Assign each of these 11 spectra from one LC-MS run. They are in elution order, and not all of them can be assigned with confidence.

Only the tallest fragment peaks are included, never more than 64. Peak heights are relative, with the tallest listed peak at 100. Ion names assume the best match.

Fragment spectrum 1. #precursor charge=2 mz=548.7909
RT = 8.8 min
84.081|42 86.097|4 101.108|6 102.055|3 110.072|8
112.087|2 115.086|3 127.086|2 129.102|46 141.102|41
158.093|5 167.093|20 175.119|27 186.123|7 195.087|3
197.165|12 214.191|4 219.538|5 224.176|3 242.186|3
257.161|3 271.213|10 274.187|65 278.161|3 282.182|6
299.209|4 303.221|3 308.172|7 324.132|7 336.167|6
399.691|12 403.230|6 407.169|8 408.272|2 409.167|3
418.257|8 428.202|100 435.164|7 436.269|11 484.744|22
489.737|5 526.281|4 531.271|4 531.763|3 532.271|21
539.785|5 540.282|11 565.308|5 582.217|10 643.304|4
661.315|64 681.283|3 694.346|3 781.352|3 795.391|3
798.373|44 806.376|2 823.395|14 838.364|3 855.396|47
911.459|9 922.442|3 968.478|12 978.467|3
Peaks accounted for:
175.119	y1 +R
274.187	y2 +V
403.230	y3 +E
532.271	y4 +E
661.315	y5 +E
855.396	y6 +H[Carbamidomethyl]
428.202	y6(2+)
968.478	y7 +I
484.744	y7(2+)
242.186	b2 +KI
436.269	b3 +H[Carbamidomethyl]
565.308	b4 +E
694.346	b5 +E
823.395	b6 +E
158.093	y1-17
257.161	y2-17
643.304	y5-18
838.364	y6-17
224.176	b2-18
418.257	b3-18
806.376	b6-17
101.108	a1
214.191	a2
408.272	a3
539.785	prec-18(2+)
540.282	prec-17(2+)
308.172	int(IH[Carbamidomethyl])
324.132	int(H[Carbamidomethyl]E)
582.217	int(H[Carbamidomethyl]EEE)
84.081	immonium K-17
86.097	immonium L/I
102.055	immonium E
110.072	immonium H
112.087	immonium R-17
Peptide: KIH[Carbamidomethyl]EEEVR [0.75]
Measured neutral mass: 1095.567 Da

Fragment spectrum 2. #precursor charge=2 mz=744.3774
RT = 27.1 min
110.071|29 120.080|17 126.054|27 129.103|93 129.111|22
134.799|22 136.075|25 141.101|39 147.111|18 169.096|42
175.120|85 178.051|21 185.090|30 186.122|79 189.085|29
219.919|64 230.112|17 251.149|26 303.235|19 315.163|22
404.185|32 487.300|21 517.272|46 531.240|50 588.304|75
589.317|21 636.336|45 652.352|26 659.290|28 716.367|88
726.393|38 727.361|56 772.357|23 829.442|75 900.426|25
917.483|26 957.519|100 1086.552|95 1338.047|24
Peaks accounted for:
175.120	y1 +R
404.185	y3 +ND
517.272	y4 +L
588.304	y5 +A
716.367	y6 +Q
829.442	y7 +L
957.519	y8 +Q
1086.552	y9 +E
636.336	y10(2+) +K[Carbamidomethyl]
531.240	b4
659.290	b5 +Q
900.426	b7 +LQ
189.085	a2
315.163	int(EK[Carbamidomethyl])
Peptide: SEK[Carbamidomethyl]EQLQALNDR [0.40]; else [Carbamidomethyl]-SEKEQLQALNDR [0.35]
Too few site-determining ions to place the modification firmly.
Measured neutral mass: 1486.740 Da

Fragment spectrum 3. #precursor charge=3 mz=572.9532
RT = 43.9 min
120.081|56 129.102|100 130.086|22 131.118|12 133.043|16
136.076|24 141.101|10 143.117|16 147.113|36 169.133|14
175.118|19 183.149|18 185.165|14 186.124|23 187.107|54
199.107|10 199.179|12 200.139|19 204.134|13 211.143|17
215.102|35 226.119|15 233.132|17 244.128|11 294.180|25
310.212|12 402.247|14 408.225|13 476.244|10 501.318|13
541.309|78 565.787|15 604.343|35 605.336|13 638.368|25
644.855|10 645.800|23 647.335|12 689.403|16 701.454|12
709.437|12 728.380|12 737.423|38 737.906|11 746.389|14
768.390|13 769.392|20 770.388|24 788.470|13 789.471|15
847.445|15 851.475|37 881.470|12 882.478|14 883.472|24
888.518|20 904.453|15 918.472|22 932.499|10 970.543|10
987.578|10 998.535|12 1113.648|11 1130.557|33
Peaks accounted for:
147.113	y1 +K
647.335	y5
847.445	y7 +SL
918.472	y8 +A
1130.557	y10 +PD
565.787	y10(2+)
645.800	y11(2+) +C[Carbamidomethyl]
215.102	b2 +DV
129.102	y1-18
130.086	y1-17
187.107	a2
133.043	immonium C(cam)
Peptide: DVVIC[Carbamidomethyl]PDASLEDAK[Carbamidomethyl]K [0.40]; else DVVIC[Carbamidomethyl]PDASLE[Carbamidomethyl]DAKK [0.15]; else DVVIC[Carbamidomethyl]PDASLED[Carbamidomethyl]AKK [0.15]
Too few site-determining ions to place the modification firmly.
Measured neutral mass: 1715.838 Da

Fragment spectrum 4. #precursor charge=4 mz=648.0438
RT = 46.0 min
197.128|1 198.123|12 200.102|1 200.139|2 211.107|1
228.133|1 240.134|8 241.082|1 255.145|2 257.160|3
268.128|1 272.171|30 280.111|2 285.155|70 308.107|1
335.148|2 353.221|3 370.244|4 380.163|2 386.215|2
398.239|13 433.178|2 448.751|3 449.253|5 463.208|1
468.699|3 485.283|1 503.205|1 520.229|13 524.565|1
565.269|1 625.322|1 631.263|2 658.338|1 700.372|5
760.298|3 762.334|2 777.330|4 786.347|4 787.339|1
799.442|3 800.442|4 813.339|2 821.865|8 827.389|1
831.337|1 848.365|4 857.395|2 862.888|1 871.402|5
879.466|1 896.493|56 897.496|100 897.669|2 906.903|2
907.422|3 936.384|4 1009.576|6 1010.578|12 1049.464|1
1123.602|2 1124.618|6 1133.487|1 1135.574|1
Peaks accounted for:
335.148	y2 +C[Carbamidomethyl]R
463.208	y3 +Q
520.229	y4 +G
777.330	y6 +QE
848.365	y7 +A
1133.487	y10 +DAV
827.389	y15(2+)
308.107	b2 +C[Carbamidomethyl]F
433.178	b6(2+)
936.384	b7 +A
468.699	b7(2+)
1049.464	b8 +I
786.347	b13(2+)
524.565	b13(3+)
821.865	b14(2+) +A
871.402	b15(2+) +V
503.205	y4-17
631.263	y5-18
760.298	y6-17
380.163	y6-18(2+)
831.337	y7-17
762.334	y14-17(2+)
862.888	b15-17(2+)
280.111	a2
Peptide: C[Carbamidomethyl]FEK[Carbamidomethyl]NEAIQAAHDAVAQEGQC[Carbamidomethyl]R [0.25]; else [Carbamidomethyl]-C[Carbamidomethyl]FEKNEAIQAAHDAVAQEGQC[Carbamidomethyl]R [0.25]; else C[Carbamidomethyl]FEKNE[Carbamidomethyl]AIQAAHDAVAQEGQC[Carbamidomethyl]R [0.10]; else C[Carbamidomethyl]FE[Carbamidomethyl]KNEAIQAAHDAVAQEGQC[Carbamidomethyl]R [0.10]
Too few site-determining ions to place the modification firmly.
Measured neutral mass: 2588.146 Da

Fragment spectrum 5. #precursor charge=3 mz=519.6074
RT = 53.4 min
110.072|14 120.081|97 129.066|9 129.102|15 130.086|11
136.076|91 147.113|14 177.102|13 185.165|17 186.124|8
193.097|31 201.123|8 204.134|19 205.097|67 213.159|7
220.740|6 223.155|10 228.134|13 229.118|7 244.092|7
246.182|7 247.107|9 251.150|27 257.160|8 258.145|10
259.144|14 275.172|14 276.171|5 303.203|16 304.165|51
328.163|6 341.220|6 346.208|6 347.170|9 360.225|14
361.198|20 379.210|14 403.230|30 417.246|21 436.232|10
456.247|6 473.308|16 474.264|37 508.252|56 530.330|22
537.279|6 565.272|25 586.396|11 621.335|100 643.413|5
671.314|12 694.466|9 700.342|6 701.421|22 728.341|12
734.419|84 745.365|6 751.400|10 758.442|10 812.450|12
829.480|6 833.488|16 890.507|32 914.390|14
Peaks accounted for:
147.113	y1 +K
246.182	y2 +V
360.225	y3 +N
473.308	y4 +L
586.396	y5 +L
701.421	y6 +D
829.480	y7 +Q
251.150	b2 +HL
379.210	b3 +Q
565.272	b4 +E[Carbamidomethyl]
728.341	b5 +Y
129.102	y1-18
130.086	y1-17
812.450	y7-17
361.198	b3-18
223.155	a2
537.279	a4
700.342	a5
341.220	int(LLN)
456.247	int(DLLN)
110.072	immonium H
136.076	immonium Y
Peptide: HLQE[Carbamidomethyl]YQDLLNVK [0.65]
Measured neutral mass: 1555.800 Da

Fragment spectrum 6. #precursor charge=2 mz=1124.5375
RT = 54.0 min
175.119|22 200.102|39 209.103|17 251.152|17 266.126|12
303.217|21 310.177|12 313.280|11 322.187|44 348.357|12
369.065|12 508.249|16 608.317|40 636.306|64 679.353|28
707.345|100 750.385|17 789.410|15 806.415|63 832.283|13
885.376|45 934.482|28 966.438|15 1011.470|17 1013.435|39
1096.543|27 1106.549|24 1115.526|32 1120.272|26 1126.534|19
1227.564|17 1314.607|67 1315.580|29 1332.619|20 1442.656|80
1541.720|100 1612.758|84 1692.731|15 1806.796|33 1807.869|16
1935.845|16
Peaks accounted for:
175.119	y1 +R
322.187	y2 +F
885.376	y6
1013.435	y7 +Q
1126.534	y8 +L
1227.564	y9 +T
1314.607	y10 +S
1442.656	y11 +Q
1541.720	y12 +V
1612.758	y13 +A
200.102	b2 +AQ
636.306	b6
707.345	b7 +A
806.415	b8 +V
934.482	b9 +Q
608.317	a6
679.353	a7
1115.526	prec-18(2+)
209.103	int(HA)
266.126	int(GHA)
Peptide: AQLEGHAVQSTLQSEEW[Dioxidation]FR [0.85]
Modifications: dioxidation on W17 | Monoisotopic mass: 2247.0556 Da | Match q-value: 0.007 | Species: Homo sapiens | Measured neutral mass: 2247.060 Da

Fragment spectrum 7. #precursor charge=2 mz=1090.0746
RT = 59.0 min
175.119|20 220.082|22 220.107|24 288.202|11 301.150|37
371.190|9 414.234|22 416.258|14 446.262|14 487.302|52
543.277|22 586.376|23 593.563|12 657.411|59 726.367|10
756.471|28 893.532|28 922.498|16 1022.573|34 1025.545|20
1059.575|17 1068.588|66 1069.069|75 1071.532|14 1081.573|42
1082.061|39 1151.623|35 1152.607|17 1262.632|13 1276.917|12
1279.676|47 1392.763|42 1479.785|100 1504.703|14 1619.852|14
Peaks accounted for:
175.119	y1 +R
288.202	y2 +L
416.258	y3 +Q
487.302	y4 +A
586.376	y5 +V
657.411	y6 +A
756.471	y7 +V
893.532	y8 +H
1022.573	y9 +E
1151.623	y10 +E
1279.676	y11 +Q
1392.763	y12 +L
1479.785	y13 +S
301.150	b3 +TAQ
414.234	b4 +L
543.277	b5 +E
1262.632	y11-17
371.190	int(QLE)
Peptide: TAQLERSLQEEHVAVAQLR as its M+1 isotope [0.85]
Modifications: none | Monoisotopic mass: 2177.1553 Da | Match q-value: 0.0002 | Species: Homo sapiens | Measured neutral mass: 2178.135 Da (M+1 peak)

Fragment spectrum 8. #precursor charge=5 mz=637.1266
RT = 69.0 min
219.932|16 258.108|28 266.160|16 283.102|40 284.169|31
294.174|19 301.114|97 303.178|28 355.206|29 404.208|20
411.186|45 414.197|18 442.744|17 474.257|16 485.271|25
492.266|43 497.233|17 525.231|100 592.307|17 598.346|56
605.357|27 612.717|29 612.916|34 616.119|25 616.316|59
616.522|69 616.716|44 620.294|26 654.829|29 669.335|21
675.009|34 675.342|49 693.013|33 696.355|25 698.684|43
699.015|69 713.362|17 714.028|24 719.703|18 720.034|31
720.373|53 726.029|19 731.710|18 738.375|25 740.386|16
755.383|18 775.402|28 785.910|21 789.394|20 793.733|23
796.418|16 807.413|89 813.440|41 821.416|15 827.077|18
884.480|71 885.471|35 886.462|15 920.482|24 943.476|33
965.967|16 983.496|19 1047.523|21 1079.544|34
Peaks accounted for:
284.169	y2 +HK
355.206	y3 +A
492.266	y4 +H
605.357	y5 +L
303.178	y5(2+)
720.373	y6 +D
807.413	y7 +S
404.208	y7(2+)
920.482	y8 +L
485.271	b5
598.346	b6 +L
813.440	b8 +TN
884.480	b9 +A
442.744	b9(2+)
789.394	b15(2+)
821.416	b24(3+)
266.160	y2-18
474.257	y4-18
796.418	b8-17
616.316	b12-17(2+)
258.108	int(ADA)
Peptide: KVADALTNAVAH[Carbamidomethyl]VDDMPNALSALSDLHAHK [0.30]
Measured neutral mass: 3180.597 Da

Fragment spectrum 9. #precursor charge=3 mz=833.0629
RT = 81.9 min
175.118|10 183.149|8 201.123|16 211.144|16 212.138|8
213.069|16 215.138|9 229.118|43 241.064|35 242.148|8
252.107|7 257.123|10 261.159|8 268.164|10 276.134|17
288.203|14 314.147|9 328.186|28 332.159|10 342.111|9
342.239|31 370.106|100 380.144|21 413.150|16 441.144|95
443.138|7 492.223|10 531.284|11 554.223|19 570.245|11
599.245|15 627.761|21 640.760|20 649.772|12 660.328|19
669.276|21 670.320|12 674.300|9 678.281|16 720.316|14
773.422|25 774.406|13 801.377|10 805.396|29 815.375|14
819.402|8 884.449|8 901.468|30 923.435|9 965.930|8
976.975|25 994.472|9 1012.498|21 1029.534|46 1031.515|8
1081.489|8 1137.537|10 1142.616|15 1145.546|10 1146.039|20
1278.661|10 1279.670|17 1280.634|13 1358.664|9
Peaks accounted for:
175.118	y1 +R
288.203	y2 +L
531.284	y4 +NE
660.328	y5 +E
773.422	y6 +L
901.468	y7 +Q
1029.534	y8 +Q
1142.616	y9 +I
1358.664	y11 +DT
252.107	b2 +HN
674.300	b5 +H[Carbamidomethyl]DL
570.245	b9(2+)
627.761	b10(2+) +D
678.281	b11(2+) +T
884.449	y7-17
1012.498	y8-17
669.276	b11-18(2+)
Peptide: HNH[Carbamidomethyl]DLSSYQDTIQQLENELR [0.55]; else HNHD[Carbamidomethyl]LSSYQDTIQQLENELR [0.05]; else H[Carbamidomethyl]NHDLSSYQDTIQQLENELR [0.05]
Too few site-determining ions to place the modification firmly.
Measured neutral mass: 2496.167 Da

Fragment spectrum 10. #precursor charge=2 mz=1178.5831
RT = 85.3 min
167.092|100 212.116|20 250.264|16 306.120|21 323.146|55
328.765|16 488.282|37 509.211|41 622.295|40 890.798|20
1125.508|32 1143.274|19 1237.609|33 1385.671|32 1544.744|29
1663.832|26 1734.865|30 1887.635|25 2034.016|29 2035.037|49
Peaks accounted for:
488.282	y4
1663.832	y14
1734.865	y15 +A
2034.016	y18 +ADI
323.146	b2 +[Carbamidomethyl]-HQ
509.211	b4 +AD
622.295	b5 +I
306.120	b2-17
167.092	a1
Peptide: [Carbamidomethyl]-HQADIASYQEAIQQLDAELR [0.20]; else H[Carbamidomethyl]QADIASYQEAIQQLDAELR [0.20]
Too few site-determining ions to place the modification firmly.
Measured neutral mass: 2355.152 Da

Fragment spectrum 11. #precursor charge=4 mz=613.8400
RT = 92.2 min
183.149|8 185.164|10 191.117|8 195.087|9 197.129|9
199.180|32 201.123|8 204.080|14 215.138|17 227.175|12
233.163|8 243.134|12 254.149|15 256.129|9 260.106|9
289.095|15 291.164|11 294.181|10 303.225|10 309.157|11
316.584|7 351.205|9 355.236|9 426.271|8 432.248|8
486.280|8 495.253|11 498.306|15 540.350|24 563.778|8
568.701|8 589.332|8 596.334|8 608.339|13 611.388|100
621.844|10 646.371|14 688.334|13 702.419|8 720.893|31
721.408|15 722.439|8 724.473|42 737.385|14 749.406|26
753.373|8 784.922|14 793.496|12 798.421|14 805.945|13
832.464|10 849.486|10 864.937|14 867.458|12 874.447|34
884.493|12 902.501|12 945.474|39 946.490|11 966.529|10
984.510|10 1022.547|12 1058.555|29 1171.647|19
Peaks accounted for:
291.164	y3 +GSK
495.253	y5 +GF
608.339	y6 +I
737.385	y7 +E
874.447	y8 +H
945.474	y9 +A
1058.555	y10 +L
1171.647	y11 +L
621.844	y12(2+) +A
720.893	y14(2+) +PT
749.406	y15(2+) +G
784.922	y16(2+) +A
864.937	y17(2+) +C[Carbamidomethyl]
540.350	b5
611.388	b6 +A
724.473	b7 +I
884.493	b8 +C[Carbamidomethyl]
721.408	b21(3+)
849.486	b17-18(2+)
199.180	int(LI-28)
215.138	int(EI-28)
227.175	int(LI)
243.134	int(EI)
256.129	int(GPT)
289.095	int(C[Carbamidomethyl]AG)
355.236	int(GLIA)
Peptide: [Carbamidomethyl]-KGLIAAIC[Carbamidomethyl]AGPTALLAHEIGFGSK [0.50]; else K[Carbamidomethyl]GLIAAIC[Carbamidomethyl]AGPTALLAHEIGFGSK [0.10]
Too few site-determining ions to place the modification firmly.
Measured neutral mass: 2451.331 Da

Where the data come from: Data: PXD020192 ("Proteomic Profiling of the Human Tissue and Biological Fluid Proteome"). The sample derives from Homo sapiens. Conditions of this sample: material: medulla oblongata; clinical group: normal. Peptides were generated by digestion with trypsin. Note that the data were acquired on Q Exactive HF with HCD fragmentation.